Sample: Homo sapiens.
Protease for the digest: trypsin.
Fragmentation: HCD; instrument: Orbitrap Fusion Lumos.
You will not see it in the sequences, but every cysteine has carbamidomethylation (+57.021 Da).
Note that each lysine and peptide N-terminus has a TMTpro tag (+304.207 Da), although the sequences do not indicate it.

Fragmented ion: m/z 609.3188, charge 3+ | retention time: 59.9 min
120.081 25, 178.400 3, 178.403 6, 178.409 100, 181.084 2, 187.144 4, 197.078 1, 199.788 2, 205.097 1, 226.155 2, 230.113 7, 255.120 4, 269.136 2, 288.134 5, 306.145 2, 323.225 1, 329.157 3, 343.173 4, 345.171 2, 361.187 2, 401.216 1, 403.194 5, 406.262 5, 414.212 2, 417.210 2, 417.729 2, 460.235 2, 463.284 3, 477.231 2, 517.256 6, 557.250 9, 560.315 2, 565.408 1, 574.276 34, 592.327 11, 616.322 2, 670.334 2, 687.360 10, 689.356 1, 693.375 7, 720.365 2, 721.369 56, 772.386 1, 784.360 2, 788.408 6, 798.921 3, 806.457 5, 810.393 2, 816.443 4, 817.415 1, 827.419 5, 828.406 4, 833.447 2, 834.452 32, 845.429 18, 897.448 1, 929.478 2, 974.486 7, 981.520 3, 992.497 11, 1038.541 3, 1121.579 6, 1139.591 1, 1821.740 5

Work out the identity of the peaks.
immonium F	120.081
FG internal	205.097
y2	230.113
FGT-H2O internal	288.134
FGT internal	306.145
GMR internal	345.171
b1	406.262
y8-H2O^2+	414.212
b2	463.284
y4	517.256
y5-NH3	557.250
y5	574.276
b3	592.327
y6-NH3	670.334
y6	687.360
a4	693.375
b4	721.369
y7	788.408
b12^2+	798.921
a5	806.457
b5-H2O	816.443
y8-H2O	827.419
y8-NH3	828.406
b5	834.452
y8	845.429
y9-H2O	974.486
b6	981.520
y9	992.497
b7	1038.541
b8-H2O	1121.579
b8	1139.591

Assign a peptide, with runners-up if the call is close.
TGEEIFGTIGMRPN - 99%

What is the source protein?
Protein arginine N-methyltransferase 1 (PRMT1, Q99873), residues 327 to 340.